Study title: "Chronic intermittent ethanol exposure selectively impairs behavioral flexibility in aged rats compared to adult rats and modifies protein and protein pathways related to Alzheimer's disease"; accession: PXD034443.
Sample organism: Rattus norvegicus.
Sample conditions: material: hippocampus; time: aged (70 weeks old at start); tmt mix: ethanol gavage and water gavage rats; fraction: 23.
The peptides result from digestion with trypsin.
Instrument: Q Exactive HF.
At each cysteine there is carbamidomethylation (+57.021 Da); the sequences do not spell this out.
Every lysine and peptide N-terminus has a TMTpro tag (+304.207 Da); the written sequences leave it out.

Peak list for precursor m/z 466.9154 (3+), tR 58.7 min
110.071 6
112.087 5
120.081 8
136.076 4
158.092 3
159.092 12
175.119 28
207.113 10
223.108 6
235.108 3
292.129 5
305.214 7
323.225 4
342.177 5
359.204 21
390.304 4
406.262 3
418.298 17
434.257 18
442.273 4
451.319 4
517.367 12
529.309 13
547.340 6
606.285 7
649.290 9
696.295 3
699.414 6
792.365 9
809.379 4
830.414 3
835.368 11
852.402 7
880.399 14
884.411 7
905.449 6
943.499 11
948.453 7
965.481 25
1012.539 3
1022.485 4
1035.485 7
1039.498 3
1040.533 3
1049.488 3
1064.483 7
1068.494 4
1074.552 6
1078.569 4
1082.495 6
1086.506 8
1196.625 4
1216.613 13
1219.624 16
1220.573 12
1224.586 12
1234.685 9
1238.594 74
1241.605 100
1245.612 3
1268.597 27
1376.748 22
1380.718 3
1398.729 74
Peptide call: EIWGVEPSR plus a sodium ion in place of a proton (+21.982 Da), site not determined
P(correct): 90%
Other possibilities: none
Measured neutral mass: 1397.724 Da
What each peak is:
1398.729: parent
175.119: y1
965.481: y8
359.204: y3
434.257: b1
159.092: immonium W
835.368: y7-NH3
649.290: y6-NH3
948.453: y8-NH3
852.402: y7
305.214: intact tag
547.340: b2
112.087: immonium R-NH3
342.177: y3-NH3
1040.533: b6
158.092: y1-NH3
406.262: a1
1012.539: a6